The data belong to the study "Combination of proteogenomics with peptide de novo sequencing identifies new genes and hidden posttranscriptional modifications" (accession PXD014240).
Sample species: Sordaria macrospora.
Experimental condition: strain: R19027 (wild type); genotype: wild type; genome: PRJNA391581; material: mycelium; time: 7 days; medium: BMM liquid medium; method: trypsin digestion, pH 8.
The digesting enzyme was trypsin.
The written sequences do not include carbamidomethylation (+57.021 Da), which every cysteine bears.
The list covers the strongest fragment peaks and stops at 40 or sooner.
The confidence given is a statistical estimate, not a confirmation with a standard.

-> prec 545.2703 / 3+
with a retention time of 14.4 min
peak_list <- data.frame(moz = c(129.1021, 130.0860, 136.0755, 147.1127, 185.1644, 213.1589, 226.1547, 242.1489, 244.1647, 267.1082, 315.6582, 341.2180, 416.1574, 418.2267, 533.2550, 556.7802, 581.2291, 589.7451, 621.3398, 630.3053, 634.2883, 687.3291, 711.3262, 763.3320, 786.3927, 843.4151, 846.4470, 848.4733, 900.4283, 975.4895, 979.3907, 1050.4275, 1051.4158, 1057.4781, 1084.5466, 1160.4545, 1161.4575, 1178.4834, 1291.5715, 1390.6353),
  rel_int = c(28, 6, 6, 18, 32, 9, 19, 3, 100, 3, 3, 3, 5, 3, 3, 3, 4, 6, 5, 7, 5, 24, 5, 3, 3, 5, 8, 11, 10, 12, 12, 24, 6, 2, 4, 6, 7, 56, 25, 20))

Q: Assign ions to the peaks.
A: 129.1021 = y1-H2O, 130.0860 = y1-NH3, 136.0755 = imm. Y, 147.1127 = y1, 185.1644 = a2, 213.1589 = b2, 226.1547 = y2-H2O, 242.1489 = internal-LQ, 244.1647 = y2, 267.1082 = internal-EH, 341.2180 = b3, 416.1574 = internal-HYD, 556.7802 = b9^2+, 711.3262 = y11^2+, 846.4470 = b7, 975.4895 = b8, 1390.6353 = b11

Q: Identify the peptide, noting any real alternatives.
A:
#1 VLQAYRDEHYDPK [very high]

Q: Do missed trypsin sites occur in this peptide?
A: Count: 1. Location: after R6.

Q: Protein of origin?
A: glutaryl-CoA dehydrogenase (ETF) (SMACR_08739, A0A8S9A4F0), residues 80 to 92.

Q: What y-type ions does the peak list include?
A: y1, y2 and y11.